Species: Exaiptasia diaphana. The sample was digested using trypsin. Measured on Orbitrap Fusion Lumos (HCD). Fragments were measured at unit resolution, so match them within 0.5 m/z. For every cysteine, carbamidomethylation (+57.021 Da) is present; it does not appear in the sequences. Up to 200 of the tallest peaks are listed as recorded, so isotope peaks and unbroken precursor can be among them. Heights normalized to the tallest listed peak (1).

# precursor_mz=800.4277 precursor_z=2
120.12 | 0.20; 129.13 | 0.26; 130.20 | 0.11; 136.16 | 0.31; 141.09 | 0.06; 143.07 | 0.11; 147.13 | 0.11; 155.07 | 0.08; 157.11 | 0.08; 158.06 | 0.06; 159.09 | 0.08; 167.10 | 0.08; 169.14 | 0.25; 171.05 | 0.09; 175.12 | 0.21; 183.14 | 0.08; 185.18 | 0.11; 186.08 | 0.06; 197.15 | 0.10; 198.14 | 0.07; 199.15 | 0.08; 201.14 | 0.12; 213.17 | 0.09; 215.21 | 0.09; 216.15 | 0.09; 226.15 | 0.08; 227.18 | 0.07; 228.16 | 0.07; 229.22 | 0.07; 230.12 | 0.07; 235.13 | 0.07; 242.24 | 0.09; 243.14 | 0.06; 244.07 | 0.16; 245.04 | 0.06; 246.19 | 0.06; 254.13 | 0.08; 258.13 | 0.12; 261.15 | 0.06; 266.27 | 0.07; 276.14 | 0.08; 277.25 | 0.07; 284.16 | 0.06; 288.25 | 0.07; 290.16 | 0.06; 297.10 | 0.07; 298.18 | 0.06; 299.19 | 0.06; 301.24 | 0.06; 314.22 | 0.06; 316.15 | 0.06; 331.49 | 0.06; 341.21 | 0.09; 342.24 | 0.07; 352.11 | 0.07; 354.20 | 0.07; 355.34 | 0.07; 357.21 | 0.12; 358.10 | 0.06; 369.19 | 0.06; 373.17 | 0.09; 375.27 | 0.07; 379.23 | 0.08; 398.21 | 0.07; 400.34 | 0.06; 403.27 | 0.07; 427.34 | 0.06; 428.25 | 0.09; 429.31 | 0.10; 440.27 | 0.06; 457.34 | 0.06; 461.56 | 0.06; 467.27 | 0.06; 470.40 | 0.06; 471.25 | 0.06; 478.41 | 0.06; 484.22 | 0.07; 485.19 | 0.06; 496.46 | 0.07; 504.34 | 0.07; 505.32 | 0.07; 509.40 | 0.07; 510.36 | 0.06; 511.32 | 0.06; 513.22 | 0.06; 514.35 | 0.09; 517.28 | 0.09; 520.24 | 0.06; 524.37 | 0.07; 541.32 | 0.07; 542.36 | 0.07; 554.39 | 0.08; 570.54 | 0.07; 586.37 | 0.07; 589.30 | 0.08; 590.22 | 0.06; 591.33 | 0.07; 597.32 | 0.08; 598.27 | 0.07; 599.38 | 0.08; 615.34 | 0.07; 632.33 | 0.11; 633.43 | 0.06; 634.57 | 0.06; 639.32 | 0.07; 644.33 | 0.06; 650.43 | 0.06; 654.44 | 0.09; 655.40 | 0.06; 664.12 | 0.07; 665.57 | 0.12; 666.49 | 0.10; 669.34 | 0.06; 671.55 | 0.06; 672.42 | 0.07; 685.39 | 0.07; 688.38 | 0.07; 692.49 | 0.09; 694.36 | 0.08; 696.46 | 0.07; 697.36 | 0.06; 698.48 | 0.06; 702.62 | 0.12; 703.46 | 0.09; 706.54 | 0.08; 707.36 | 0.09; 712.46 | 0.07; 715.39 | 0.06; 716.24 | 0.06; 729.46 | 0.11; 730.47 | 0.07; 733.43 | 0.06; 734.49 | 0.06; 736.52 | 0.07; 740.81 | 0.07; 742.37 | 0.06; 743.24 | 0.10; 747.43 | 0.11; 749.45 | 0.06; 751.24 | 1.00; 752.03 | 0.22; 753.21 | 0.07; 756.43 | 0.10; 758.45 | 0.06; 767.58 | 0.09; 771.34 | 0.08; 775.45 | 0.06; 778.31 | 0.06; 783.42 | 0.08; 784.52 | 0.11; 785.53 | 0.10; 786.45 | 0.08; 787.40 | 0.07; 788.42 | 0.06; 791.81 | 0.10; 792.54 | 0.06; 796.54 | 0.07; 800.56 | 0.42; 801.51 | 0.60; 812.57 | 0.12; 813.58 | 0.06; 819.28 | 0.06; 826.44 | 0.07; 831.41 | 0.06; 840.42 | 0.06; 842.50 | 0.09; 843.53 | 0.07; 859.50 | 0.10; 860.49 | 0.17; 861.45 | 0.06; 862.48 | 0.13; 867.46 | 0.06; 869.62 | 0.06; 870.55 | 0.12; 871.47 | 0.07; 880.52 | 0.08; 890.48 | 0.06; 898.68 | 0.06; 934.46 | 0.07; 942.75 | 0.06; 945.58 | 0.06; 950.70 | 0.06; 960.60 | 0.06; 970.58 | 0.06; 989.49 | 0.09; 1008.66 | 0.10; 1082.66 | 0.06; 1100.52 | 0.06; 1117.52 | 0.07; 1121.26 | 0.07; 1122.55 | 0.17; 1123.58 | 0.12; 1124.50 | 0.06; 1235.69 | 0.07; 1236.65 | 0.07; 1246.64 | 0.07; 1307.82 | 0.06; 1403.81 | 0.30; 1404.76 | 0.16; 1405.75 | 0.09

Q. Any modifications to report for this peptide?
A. No, there is none to report.

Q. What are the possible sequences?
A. VPPAINQFTQTLDR
Confidence: 99%
Close rivals: -

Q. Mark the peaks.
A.
mz,ion
120.12,imm(F)
169.14,a2
175.12,y1
197.15,b2
266.27,a3
276.14,b3-H2O
290.16,y2
403.27,y3
478.41,b5
504.34,y4
632.33,y5
633.43,y5 isotope
733.43,y6
751.24,y13^2+
862.48,y7-H2O
867.46,b8
880.52,y7
1008.66,y8
1122.55,y9
1123.58,y9 isotope
1235.69,y10
1236.65,y10 isotope
1403.81,y12
1404.76,y12 isotope

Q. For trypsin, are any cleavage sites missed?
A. None present.

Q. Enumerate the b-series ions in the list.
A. b2, b5 and b8.